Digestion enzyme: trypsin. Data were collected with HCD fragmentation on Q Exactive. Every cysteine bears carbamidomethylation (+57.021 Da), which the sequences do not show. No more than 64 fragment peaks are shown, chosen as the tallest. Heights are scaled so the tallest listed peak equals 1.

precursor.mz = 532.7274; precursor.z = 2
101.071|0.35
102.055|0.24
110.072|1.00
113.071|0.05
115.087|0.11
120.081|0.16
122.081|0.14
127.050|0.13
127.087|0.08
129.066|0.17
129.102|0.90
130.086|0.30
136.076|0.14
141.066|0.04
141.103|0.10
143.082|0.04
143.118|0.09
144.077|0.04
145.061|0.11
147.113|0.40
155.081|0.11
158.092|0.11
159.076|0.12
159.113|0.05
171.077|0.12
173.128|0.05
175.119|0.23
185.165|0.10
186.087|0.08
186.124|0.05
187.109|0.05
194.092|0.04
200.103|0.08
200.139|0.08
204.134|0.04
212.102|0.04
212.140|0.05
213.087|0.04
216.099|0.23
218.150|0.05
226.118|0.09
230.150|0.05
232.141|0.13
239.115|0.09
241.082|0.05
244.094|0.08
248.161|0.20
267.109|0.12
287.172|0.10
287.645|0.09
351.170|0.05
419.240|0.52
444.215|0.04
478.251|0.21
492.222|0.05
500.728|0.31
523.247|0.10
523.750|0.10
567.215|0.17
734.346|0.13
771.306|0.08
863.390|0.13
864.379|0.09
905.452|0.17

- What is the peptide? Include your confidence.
  HEDNAFGM[Oxidation]K
Conf.: very high

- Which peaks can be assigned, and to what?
  y1 +K	147.11
y3 +GM[Oxidation]	351.17
b2 +HE	267.11
b5 +DNA	567.22
b7 +FG	771.31
y1-H2O	129.10
y1-NH3	130.09
y2-CH4SO	230.15
y3-CH4SO	287.17
y7-CH4SO	734.35
y8-CH4SO	863.39
a2	239.12
precursor-CH4SO 2+	500.73
imm E	102.06
imm H	110.07
imm F	120.08

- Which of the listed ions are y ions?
  y1 and y3.